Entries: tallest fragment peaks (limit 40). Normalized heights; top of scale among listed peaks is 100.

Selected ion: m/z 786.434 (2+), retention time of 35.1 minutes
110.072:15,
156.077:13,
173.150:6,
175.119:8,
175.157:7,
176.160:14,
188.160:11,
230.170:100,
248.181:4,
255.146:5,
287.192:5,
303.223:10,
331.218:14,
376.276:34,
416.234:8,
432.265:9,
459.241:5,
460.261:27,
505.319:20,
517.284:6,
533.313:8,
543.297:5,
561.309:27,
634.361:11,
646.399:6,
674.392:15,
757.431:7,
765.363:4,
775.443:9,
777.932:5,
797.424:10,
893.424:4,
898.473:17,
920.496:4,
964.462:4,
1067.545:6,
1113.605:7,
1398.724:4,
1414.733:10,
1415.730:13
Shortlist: {"(+229.16)-TETITYEEK(+229.16)": 0.99}
Modifications: a TMT 6/10/11-plex tag on the N-terminus and a TMT 6/10/11-plex tag on K9 | Chemical formula: C64[13C]8H116N12[15N]2O24 | Calculated mass: 1570.8496 Da | Cleavages seen: 8 of 8 | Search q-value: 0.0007 | Residues the ladder does not order: none
Fragment annotation:
* 230.170 = whole tag
* 376.276 = y1
* 561.309 = b3
* 460.261 = b2
* 505.319 = y2
* 898.473 = y5
* 674.392 = b4
* 331.218 = b1
* 634.361 = y3
* 797.424 = y4
* 303.223 = a1
* 432.265 = a2
* 775.443 = b5
* 533.313 = a3
* 757.431 = b5-H2O
* 1067.545 = b7
* 646.399 = a4
* 543.297 = b3-H2O
* 920.496 = b6-H2O

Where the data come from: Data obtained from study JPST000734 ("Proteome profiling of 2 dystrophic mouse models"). The sample was obtained from Mus musculus. Experimental condition: strain: C57BL/6 background; material: tibialis anterior muscle; health: mixed: healthy and Duchenne muscular dystrophy models; time: 16 weeks of age; multiplexed genotypes: wild type, mdx, mdx52 (3 mice each); fraction: IEF fraction 35. Protease for the digest: trypsin. Mass spectrometer Q Exactive, fragmentation HCD.